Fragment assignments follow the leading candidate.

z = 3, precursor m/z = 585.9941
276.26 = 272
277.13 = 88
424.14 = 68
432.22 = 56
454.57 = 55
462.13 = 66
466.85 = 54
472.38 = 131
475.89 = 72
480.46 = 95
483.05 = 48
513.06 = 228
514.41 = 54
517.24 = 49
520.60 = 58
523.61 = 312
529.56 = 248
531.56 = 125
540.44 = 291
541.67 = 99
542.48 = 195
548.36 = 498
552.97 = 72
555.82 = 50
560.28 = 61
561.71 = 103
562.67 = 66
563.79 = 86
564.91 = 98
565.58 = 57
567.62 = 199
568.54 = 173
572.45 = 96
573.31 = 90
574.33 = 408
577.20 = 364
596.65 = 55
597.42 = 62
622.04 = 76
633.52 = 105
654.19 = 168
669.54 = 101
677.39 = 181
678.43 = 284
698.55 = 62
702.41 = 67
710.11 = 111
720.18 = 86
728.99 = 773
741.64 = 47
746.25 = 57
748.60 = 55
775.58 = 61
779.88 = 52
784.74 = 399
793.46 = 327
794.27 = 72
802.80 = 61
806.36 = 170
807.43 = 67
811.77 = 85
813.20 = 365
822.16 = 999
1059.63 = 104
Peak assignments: 432.22 is y(4)-H2O; 472.38 is y(8)++; 475.89 is b(8)++; 540.44 is b(9)++; 548.36 is y(14)+++; 596.65 is y(10)++; 654.19 is b(11)++; 677.39 is y(6); 678.43 is y(11)++; 710.11 is b(12)++; 728.99 is y(12)++; 793.46 is y(13)++; 806.36 is y(7); 807.43 is y(7) isotope; 813.20 is b(7); 822.16 is y(14)++
Ranking: {"LGETYK(+6.02)DHENIIIAK(+6.02)": "99%"}
PTMs: a heavy SILAC label on K6 and a heavy SILAC label on K15
Chemical formula: C66[13C]12H126N20O25
Theoretical neutral mass: 1754.9606 Da
Error: -0.0 ppm
Matched intensity: 45%
Bonds covered: 10 of 14
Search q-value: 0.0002
From protein: Protein disulfide-isomerase (P4hb, P09103)
Position in protein: 412-426
Protein's organism: Mus musculus
Precursor neutral mass: 1754.960 Da

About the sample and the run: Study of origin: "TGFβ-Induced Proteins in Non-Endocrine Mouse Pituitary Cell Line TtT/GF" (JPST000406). This sample is of Mus musculus origin. Conditions of this sample: strain: TtT/GF; material: cultured cells; silac mix: vehicle (light) and TGFβ (heavy); fraction: fraction 10. Protease for the digest: trypsin. What were the spectra measured on? LTQ Orbitrap. Fragment m/z values are accurate only to about 0.5.